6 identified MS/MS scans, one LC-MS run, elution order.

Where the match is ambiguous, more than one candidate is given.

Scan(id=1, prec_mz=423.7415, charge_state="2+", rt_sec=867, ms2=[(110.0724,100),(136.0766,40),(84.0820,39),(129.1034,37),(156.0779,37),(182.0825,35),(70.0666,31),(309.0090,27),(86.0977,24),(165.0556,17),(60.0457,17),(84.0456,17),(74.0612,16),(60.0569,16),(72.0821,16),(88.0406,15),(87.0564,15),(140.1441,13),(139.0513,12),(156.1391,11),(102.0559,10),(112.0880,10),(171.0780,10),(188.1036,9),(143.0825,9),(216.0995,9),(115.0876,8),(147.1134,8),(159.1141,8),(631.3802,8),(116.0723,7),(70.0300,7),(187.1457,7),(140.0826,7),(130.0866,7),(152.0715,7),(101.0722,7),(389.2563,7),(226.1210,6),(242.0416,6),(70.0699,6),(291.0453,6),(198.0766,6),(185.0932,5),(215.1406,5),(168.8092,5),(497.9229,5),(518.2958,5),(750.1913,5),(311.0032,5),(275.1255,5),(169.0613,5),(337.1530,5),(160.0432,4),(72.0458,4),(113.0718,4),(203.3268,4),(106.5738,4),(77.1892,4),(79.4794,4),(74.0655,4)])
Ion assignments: y1 +K (147.1134) | y3 +NK (389.2563) | y4 +E (518.2958) | y5 +L (631.3802) | b2 +NT (216.0995) | y1-18 (129.1034) | y1-17 (130.0866) | a1 (87.0564) | a2 (188.1036) | T immonium (74.0612) | E-18 immonium (84.0456) | K-17 immonium (84.0820) | L/I immonium (86.0977) | E immonium (102.0559)
Interpretation: NTLENKK
Match confidence: 90%
Formula: C35H63N11O13
Calculated mass: 845.4607 Da
Precursor error: +9.2 ppm
Intensity explained: 27%
Observed mass: 845.468 Da
Order taken from the database: N1-T2, N5-K6

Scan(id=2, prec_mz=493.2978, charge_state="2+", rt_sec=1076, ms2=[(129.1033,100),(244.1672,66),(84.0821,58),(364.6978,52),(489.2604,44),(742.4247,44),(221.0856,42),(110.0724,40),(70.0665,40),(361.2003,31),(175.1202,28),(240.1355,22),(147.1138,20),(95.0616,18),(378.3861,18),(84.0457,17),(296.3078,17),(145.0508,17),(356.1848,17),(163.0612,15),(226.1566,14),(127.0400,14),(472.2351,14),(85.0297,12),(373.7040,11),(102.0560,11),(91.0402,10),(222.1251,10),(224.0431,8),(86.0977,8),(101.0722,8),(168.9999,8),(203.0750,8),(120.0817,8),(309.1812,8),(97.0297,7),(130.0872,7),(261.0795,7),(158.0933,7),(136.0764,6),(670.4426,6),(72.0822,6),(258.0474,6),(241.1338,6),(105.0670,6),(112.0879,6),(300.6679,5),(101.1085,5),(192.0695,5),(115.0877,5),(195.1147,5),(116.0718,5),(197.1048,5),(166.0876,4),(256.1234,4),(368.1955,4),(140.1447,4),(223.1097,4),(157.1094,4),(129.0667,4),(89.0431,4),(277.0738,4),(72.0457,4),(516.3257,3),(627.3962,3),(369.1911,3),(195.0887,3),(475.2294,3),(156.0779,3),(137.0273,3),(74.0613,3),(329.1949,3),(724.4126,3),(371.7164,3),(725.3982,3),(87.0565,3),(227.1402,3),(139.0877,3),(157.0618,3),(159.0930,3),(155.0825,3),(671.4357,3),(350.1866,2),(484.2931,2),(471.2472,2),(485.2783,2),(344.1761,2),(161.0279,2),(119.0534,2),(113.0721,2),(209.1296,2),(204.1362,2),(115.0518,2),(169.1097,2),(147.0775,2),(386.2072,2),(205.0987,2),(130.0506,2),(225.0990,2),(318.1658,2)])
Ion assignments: y1 +K (147.1138) | y2 +P (244.1672) | b3 +TRA (329.1949) | b6 +GLK (627.3962) | b7 +D (742.4247) | b7^2 (371.7164) | y1-18 (129.1033) | y1-17 (130.0872) | y2-18 (226.1566) | y2-17 (227.1402) | b2-17 (241.1338) | b4-17 (369.1911) | b7-18 (724.4126) | b7-17 (725.3982) | a1 (74.0613) | prec-18^2 (484.2931) | P immonium (70.0665) | K-17 immonium (84.0821) | L/I immonium (86.0977) | K immonium (101.1085) | R-17 immonium (112.0879)
Interpretation: TRAGLKDPK
Match confidence: 98%
Formula: C42H76N14O13
Calculated mass: 984.5716 Da
Precursor error: +9.5 ppm
Intensity explained: 36%
From protein: ATP-dependent Clp protease ATP-binding subunit ClpC1 (clpC1, A0R574)
Protein's organism: Mycolicibacterium smegmatis
Observed mass: 984.581 Da
Order taken from the database: T1-A3, G4-K6

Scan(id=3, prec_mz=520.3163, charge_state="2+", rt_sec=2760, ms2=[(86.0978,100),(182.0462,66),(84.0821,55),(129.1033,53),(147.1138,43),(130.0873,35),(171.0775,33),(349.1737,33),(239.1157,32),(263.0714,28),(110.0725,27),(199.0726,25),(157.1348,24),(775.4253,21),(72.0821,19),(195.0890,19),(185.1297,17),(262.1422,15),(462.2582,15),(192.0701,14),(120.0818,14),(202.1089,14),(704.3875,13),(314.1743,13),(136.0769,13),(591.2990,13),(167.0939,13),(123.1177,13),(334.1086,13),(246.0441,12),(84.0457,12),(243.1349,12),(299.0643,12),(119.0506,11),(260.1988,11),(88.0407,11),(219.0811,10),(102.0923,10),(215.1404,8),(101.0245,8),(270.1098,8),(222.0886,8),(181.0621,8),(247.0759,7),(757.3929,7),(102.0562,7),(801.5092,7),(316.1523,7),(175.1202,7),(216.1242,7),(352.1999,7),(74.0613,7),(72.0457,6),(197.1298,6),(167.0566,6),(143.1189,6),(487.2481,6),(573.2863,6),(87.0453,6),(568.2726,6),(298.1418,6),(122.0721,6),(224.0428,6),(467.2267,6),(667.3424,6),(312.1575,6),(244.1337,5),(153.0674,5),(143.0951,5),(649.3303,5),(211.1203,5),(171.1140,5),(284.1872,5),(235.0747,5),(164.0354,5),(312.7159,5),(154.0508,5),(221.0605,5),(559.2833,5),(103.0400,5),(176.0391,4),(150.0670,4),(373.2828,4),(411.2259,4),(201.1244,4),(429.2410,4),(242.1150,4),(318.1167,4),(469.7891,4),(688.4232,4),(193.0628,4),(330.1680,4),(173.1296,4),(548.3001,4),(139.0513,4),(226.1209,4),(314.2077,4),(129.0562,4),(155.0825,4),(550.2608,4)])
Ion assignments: y1 +K (147.1138) | y2 +L (260.1988) | y3 +L (373.2828) | y6 +DTV (688.4232) | y7 +L (801.5092) | y8^2 +H (469.7891) | b2 +TH (239.1157) | b3 +L (352.1999) | b4 +D (467.2267) | b5 +T (568.2726) | b6 +V (667.3424) | y1-18 (129.1033) | y1-17 (130.0873) | b5-18 (550.2608) | b6-18 (649.3303) | a1 (74.0613) | a2 (211.1203) | int. DTV-18 (298.1418) | int. LDT-18 (312.1575) | int. TVL (314.2077) | int. DTV (316.1523) | int. LDT (330.1680) | V immonium (72.0821) | K-17 immonium (84.0821) | L/I immonium (86.0978) | D immonium (88.0407) | H immonium (110.0725)
Interpretation: THLDTVLLK
Match confidence: 99%
Formula: C47H82N12O14
Calculated mass: 1038.6073 Da
Precursor error: +10.3 ppm
Intensity explained: 39%
From protein: Geranylgeranyl reductase (MSMEI_0998, I7G7T9)
Protein's organism: Mycolicibacterium smegmatis
Observed mass: 1038.618 Da
Order taken from the database: none
Probable second peptide in the scan: DM[Oxidation]ALELSDK (2+), giving y2 (262.1422) | b2 (263.0714) | b3 (334.1086) | y3 (349.1737) | y4 (462.2582) | y5 (591.2990) | y6 (704.3875) | y7 (775.4253)

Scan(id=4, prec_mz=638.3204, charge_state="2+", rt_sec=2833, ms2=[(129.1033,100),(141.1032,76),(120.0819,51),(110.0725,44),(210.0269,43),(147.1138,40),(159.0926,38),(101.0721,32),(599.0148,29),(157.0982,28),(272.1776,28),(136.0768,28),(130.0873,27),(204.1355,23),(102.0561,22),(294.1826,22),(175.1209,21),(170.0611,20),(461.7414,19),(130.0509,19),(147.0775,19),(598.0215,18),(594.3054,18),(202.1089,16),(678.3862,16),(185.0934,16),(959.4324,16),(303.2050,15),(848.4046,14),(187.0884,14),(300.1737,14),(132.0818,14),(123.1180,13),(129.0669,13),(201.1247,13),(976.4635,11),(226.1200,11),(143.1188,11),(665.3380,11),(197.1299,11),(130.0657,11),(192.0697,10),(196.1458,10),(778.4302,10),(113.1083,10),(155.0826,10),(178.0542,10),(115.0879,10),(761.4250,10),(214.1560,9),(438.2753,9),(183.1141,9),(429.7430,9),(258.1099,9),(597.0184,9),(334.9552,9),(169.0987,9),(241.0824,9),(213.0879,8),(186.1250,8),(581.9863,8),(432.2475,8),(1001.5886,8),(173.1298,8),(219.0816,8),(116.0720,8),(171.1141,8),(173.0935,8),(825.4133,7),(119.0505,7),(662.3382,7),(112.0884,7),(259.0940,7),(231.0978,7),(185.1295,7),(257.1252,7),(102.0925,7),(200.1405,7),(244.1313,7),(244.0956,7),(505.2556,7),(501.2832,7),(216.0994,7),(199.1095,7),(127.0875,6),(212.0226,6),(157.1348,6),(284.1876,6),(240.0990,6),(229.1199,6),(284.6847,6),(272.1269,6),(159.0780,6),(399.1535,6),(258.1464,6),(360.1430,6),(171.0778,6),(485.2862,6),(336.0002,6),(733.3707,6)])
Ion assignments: y1 +K (147.1138) | y2 +G (204.1355) | y3 +V (303.2050) | y4 +E (432.2475) | y6 +TE (662.3382) | y7 +A (733.3707) | y8 +D (848.4046) | y9 +Q (976.4635) | b2 +IW (300.1737) | y1-18 (129.1033) | y1-17 (130.0873) | y2-18 (186.1250) | y9-17 (959.4324) | a2 (272.1776) | Q immonium (101.0721) | E immonium (102.0561) | W immonium (159.0926)
Interpretation: IWQDATEEVGK
Match confidence: 99%
Formula: C56H86N14O20
Calculated mass: 1274.6143 Da
Precursor error: +9.4 ppm
Intensity explained: 28%
From protein: DNA-directed RNA polymerase subunit beta' (rpoC, A0QS66)
Protein's organism: Mycolicibacterium smegmatis
Observed mass: 1274.626 Da
Order taken from the database: I1-W2, T6-E7

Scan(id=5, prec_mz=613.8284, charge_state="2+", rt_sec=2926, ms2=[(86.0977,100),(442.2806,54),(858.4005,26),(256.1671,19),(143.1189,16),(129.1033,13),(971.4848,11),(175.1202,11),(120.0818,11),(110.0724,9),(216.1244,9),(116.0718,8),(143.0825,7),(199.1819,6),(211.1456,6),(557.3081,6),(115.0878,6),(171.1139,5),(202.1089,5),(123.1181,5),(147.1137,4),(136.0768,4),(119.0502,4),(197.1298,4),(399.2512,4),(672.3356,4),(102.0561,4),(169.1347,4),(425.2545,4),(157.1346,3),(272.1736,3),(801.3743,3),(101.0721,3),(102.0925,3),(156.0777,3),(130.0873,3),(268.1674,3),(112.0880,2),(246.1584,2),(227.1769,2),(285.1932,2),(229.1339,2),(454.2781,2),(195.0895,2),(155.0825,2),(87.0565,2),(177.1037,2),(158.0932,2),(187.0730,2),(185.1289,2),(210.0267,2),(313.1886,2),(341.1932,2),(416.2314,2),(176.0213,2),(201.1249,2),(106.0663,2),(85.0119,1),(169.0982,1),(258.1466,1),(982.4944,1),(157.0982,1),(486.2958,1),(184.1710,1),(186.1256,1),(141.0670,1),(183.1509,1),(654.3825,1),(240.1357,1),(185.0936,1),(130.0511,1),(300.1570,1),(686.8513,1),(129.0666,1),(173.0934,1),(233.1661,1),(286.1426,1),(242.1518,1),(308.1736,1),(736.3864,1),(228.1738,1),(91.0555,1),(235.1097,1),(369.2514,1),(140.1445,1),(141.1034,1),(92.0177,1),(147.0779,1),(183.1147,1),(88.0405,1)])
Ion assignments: y1 +R (175.1202) | y2 +A (246.1584) | y4 +PV (442.2806) | y5 +D (557.3081) | y6 +D (672.3356) | y7 +E (801.3743) | y8 +G (858.4005) | y9 +L (971.4848) | b2 +AA (143.0825) | b3 +I (256.1671) | b4 +L (369.2514) | y1-17 (158.0932) | y2-17 (229.1339) | y4-17 (425.2545) | a2 (115.0878) | a3 (228.1738) | int. LG-28 (143.1189) | int. AI-28 (157.1346) | int. PV-28 (169.1347) | int. LG (171.1139) | int. AI (185.1289) | int. GE (187.0730) | int. PV (197.1298) | int. IL-28 (199.1819) | int. IL (227.1769) | int. PVA (268.1674) | int. LGE (300.1570) | L/I immonium (86.0977) | D immonium (88.0405) | E immonium (102.0561) | R-17 immonium (112.0880)
Interpretation: AAILGEDDPVAR
Match confidence: 99%
Formula: C52H87N15O19
Calculated mass: 1225.6303 Da
Precursor error: +9.8 ppm
Intensity explained: 67%
Observed mass: 1225.642 Da
Order taken from the database: P9-V10

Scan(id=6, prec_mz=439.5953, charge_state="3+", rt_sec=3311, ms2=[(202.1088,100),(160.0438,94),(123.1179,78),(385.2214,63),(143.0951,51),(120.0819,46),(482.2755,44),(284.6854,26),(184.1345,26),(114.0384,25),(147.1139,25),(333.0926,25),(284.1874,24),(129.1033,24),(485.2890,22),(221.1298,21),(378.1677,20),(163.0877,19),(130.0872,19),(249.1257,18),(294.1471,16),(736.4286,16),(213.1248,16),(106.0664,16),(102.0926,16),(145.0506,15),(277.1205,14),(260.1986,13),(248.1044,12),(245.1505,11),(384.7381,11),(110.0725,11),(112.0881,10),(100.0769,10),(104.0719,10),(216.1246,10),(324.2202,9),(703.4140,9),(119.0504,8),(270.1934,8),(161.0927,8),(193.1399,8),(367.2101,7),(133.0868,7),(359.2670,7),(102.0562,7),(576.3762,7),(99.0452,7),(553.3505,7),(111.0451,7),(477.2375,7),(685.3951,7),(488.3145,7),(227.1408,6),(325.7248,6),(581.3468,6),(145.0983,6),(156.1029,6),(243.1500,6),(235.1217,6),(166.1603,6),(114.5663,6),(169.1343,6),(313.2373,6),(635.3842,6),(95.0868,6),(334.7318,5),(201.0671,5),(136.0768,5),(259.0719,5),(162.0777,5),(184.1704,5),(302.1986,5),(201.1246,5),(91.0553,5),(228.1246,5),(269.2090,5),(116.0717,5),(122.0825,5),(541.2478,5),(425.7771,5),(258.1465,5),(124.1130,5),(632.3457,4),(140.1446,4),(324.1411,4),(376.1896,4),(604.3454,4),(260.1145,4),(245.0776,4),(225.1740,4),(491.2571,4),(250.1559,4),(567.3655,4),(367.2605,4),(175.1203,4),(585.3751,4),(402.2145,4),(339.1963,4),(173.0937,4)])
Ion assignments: y1 +K (147.1139) | y2 +L (260.1986) | y3 +V (359.2670) | y4 +E (488.3145) | y5 +F (635.3842) | y6 +T (736.4286) | b2 +RL (270.1934) | b3 +D (385.2214) | b4 +P (482.2755) | b5 +V (581.3468) | y1-18 (129.1033) | y1-17 (130.0872) | b3-18 (367.2101) | a5 (553.3505) | E immonium (102.0562) | R-17 immonium (112.0881) | F immonium (120.0819)
Interpretation: RLDPVTFEVLK
Match confidence: 99%
Formula: C61H101N15O17
Calculated mass: 1315.7500 Da
Precursor error: +10.7 ppm
Intensity explained: 24%
From protein: N-methylhydantoinase (MSMEI_3878, I7GB01)
Protein's organism: Mycolicibacterium smegmatis
Observed mass: 1315.764 Da
Order taken from the database: R1-L2

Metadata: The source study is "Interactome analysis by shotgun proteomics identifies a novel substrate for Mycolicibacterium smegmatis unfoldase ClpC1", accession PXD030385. The biological source of the sample is Mycolicibacterium smegmatis MC2 155. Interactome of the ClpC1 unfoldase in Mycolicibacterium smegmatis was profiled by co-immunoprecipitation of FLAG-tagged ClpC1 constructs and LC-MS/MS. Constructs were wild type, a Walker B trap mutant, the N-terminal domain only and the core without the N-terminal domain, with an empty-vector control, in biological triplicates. Experimental condition: strain: MC2155; treatment: anti-FLAG co-immunoprecipitation. The digesting enzyme was trypsin. Which instrument? Q Exactive.